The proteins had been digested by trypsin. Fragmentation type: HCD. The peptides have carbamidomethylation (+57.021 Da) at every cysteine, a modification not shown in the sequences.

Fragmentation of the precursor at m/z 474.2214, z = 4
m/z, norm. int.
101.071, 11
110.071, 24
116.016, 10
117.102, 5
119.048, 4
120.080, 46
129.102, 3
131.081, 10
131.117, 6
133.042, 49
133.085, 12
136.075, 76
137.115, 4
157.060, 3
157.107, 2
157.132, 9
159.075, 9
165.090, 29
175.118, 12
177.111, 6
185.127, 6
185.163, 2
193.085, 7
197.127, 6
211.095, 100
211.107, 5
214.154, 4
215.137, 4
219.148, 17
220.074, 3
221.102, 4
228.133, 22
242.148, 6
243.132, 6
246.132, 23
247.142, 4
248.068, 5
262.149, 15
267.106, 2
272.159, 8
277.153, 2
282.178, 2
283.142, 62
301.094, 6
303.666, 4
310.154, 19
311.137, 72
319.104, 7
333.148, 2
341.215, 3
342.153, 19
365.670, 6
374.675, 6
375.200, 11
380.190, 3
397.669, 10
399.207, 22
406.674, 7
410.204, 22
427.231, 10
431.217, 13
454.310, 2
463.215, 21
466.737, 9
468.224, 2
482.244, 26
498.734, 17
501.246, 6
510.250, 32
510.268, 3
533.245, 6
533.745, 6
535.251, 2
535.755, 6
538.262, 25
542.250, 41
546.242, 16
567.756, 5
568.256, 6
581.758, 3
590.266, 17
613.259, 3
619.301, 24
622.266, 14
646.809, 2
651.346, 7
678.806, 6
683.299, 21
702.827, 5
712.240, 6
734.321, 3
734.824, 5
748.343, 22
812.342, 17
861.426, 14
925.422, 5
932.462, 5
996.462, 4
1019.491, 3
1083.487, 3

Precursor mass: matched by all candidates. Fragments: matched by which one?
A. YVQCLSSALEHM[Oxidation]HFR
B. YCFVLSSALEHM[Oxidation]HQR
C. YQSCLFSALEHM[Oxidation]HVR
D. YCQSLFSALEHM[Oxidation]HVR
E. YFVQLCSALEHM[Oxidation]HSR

Select E (YFVQLCSALEHM[Oxidation]HSR).

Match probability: 0.99
Matched peaks:
- imm. Y, 136.075
- b2+, 311.137
- a2+, 283.142
- imm. C(cam), 133.042
- imm. F, 120.080
- y9++, 542.250
- y9-CH4SO++, 510.250
- y4-CH4SO+, 482.244
- b4+, 538.262
- y5-CH4SO+, 619.301
- imm. H, 110.071
- b3+, 410.204
- y3+, 399.207
- internal VQ, 228.133
- y6-CH4SO+, 748.343
- y5+, 683.299
- y7++, 463.215
- y5-CH4SO++, 310.154
- y5++, 342.153
- internal FV-CO, 219.148
- y10-CH4SO++, 590.266
- y8++, 498.734
- y6+, 812.342
- y4+, 546.242
- y2+, 262.149
- y10++, 622.266
- y7-CH4SO+, 861.426
- y7-CH4SO++, 431.217
- y1+, 175.118
- imm. Q, 101.071
- internal FVQ, 375.200
- y6-H2O++, 397.669
- internal SA-CO, 131.081
- internal SA, 159.075
- y8-CH4SO++, 466.737
- internal AL-CO, 157.132
- internal SAL, 272.159
- b5+, 651.346
- internal CSA, 319.104
- y6++, 406.674
- y6-CH4SO++, 374.675
- internal CSA-H2O, 301.094
- internal VQLC, 501.246
- internal QL, 242.148
- y9-H2O++ isotope, 533.745
- y11++, 678.806
- y9-H2O++, 533.245
- internal AL, 185.127
- internal LE, 243.132
- y7+, 925.422
- y8-CH4SO+, 932.462
- internal CS, 248.068
- y8+, 996.462
- internal QL-CO, 214.154
- internal LE-CO, 215.137
- internal FV, 247.142
- a4+, 510.268
- y9-CH4SO+, 1019.491
- y10-H2O++, 613.259
- internal VQL, 341.215
- y9+, 1083.487
- internal LEH, 380.190
- y12-NH3++, 734.321
- internal CS-CO, 220.074
- y5-H2O++, 333.148
- internal EH, 267.106
- y1-H2O+, 157.107
- y11-CH4SO++, 646.809